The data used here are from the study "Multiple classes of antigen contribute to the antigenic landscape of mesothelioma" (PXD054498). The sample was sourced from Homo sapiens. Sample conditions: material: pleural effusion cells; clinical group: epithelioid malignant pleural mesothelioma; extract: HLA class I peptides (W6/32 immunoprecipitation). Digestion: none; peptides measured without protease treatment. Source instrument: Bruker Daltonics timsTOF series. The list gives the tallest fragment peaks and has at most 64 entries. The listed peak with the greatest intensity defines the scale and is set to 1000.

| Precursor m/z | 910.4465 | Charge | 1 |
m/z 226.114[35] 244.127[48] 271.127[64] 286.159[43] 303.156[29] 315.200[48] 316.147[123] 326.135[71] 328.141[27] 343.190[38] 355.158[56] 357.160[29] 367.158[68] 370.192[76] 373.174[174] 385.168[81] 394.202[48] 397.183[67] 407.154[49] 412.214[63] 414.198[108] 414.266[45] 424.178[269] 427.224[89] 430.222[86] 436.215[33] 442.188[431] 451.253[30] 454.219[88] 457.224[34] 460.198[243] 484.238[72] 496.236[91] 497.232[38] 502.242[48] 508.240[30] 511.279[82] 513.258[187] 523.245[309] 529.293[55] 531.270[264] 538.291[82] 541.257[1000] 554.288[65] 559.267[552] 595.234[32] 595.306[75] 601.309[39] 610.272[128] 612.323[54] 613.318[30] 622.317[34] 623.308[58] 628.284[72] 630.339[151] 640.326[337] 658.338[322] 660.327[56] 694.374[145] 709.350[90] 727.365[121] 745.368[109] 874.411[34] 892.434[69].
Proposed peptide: SEVGSVVSF, 0.99
Formula: C40H63N9O15; Monoisotopic mass: 909.4444 Da; Bonds covered: 7 of 8; Measured neutral mass: 909.439 Da; Residues whose order the peaks leave open: S1-E2
Assignments: 451.253: y4; 538.291: y5; 595.306: y6; 694.374: y7; 316.147: b3; 373.174: b4; 460.198: b5; 559.267: b6; 658.338: b7; 745.368: b8; 355.158: b4-H2O; 442.188: b5-H2O; 541.257: b6-H2O; 640.326: b7-H2O; 727.365: b8-H2O; 531.270: a6; 630.339: a7; 892.434: prec-H2O; 226.114: VGS-H2O internal; 244.127: VGS internal; 343.190: VGSV internal